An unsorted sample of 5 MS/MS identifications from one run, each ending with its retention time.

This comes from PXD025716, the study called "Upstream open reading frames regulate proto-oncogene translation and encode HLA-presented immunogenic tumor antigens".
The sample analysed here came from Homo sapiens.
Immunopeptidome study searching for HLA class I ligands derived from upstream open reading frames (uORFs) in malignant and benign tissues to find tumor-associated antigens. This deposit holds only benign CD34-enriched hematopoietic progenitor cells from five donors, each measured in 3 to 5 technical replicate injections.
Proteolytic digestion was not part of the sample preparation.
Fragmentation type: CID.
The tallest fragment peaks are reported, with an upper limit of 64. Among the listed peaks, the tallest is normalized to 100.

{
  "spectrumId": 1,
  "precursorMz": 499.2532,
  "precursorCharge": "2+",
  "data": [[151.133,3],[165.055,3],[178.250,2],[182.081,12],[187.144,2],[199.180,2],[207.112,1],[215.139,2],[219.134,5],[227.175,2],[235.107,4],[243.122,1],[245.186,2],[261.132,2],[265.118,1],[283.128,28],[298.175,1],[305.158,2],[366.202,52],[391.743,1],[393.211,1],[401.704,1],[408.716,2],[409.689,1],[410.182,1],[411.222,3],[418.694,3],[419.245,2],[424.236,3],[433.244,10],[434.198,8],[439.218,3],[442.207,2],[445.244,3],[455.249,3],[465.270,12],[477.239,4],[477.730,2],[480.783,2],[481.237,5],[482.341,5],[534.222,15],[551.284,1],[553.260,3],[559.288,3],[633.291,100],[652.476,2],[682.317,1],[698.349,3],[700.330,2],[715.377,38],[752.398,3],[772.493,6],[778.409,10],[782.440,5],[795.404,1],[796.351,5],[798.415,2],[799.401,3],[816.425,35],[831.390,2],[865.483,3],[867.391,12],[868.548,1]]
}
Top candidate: SPLFNGVTY
ID confidence: 99%
Alternative assignments: nothing close
Peaks accounted for:
182.081	y1
265.118	y2-H2O
283.128	y2
298.175	b3
439.218	y4
445.244	b4
553.260	y5
559.288	b5
682.317	y6-H2O
698.349	b7-NH3
700.330	y6
715.377	b7
795.404	y7-H2O
798.415	b8-H2O
799.401	b8-NH3
816.425	b8
Probably mixed in: TAM(ox)DVVYAL, 2+, precursor 499.75. Ions: y3 366.202, y4 465.270, b5 534.222, b6 633.291, b7 796.351, b8 867.391
tR = 65.7 min

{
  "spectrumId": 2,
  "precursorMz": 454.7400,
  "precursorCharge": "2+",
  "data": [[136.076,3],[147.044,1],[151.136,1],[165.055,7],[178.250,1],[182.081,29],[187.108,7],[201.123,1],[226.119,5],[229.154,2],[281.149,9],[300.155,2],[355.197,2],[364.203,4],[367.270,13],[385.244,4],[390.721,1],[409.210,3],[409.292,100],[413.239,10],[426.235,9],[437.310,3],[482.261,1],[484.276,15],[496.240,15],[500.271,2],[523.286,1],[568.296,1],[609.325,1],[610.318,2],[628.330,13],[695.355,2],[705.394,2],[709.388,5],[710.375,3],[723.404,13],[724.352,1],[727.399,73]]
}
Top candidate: IADISQVY
ID confidence: 99%
Alternative assignments: nothing close
Peaks accounted for:
136.076	immonium Y
182.081	y1
281.149	y2
300.155	b3
385.244	a4
409.210	y3
413.239	b4
482.261	b5-H2O
496.240	y4
500.271	b5
609.325	y5
610.318	b6-H2O
628.330	b6
709.388	b7-H2O
710.375	b7-NH3
724.352	y6
727.399	b7
Probably mixed in: SLPQPSIPA, 2+, precursor 455.26. Ions: y2 187.108, b2 201.123, b4 426.235, y5 484.276, b5 523.286, b7 723.404
tR = 54.5 min

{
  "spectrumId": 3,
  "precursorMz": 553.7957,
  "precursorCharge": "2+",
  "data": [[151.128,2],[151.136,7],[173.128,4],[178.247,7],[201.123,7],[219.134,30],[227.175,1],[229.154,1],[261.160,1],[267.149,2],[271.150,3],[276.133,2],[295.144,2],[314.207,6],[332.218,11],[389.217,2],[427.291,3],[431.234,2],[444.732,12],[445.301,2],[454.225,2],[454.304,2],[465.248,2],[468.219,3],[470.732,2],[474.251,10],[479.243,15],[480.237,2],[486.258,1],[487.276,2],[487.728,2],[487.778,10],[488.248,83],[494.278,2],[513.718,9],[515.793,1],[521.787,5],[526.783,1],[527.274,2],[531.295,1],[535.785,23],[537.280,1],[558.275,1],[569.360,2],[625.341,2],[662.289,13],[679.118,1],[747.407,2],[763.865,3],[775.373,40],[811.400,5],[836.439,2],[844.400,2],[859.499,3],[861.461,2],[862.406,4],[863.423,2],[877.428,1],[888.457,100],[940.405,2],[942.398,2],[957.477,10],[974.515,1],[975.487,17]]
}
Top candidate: NRFEDILSL
ID confidence: 99%
Alternative assignments: nothing close
Peaks accounted for:
201.123	y2-H2O
219.134	y2
227.175	int(IL)
271.150	b2
314.207	y3-H2O
332.218	y3
427.291	y4-H2O
444.732	b7^2
445.301	y4
479.243	b8-H2O^2
488.248	b8^2
662.289	b5
775.373	b6
836.439	y7
888.457	b7
957.477	b8-H2O
975.487	b8
tR = 69.7 min

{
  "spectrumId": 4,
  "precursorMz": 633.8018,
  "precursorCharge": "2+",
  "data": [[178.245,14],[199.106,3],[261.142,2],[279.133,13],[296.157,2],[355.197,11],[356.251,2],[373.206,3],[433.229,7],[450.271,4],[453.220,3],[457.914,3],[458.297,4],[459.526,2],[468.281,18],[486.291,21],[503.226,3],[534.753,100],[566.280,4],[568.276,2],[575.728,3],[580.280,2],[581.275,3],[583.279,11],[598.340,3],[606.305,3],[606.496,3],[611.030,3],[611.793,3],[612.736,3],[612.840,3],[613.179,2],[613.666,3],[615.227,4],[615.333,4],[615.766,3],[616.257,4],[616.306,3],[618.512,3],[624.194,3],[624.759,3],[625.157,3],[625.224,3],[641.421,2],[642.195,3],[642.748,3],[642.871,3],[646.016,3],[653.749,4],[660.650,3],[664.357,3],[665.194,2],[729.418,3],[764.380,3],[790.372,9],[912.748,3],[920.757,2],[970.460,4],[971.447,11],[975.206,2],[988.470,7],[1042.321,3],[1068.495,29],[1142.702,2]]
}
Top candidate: TPPPIEESHPY
ID confidence: 99%
Alternative assignments: nothing close
Peaks accounted for:
199.106	b2
279.133	y2
296.157	b3
503.226	y4
534.753	y9^2
566.280	int(PPIEE)
583.279	y10^2
764.380	b7
970.460	b9-H2O
971.447	y8
988.470	b9
1068.495	y9
tR = 37.6 min

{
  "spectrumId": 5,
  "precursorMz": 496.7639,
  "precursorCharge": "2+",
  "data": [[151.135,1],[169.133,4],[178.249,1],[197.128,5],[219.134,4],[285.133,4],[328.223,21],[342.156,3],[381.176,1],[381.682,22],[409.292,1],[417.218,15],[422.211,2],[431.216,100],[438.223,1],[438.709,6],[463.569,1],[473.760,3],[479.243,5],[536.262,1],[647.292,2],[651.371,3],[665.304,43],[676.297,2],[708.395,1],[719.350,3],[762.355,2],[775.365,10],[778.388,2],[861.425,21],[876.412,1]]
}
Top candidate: FHGPPEPVL
ID confidence: 99%
Alternative assignments: nothing close
Peaks accounted for:
169.133	int(PV-CO)
197.128	int(PV)
285.133	b2
328.223	y3
342.156	b3
381.176	int(GPPE)
381.682	b7^2
422.211	b8-H2O^2
431.216	b8^2
536.262	b5
647.292	b6-H2O
651.371	y6
665.304	b6
708.395	y7
762.355	b7
861.425	b8
tR = 48.8 min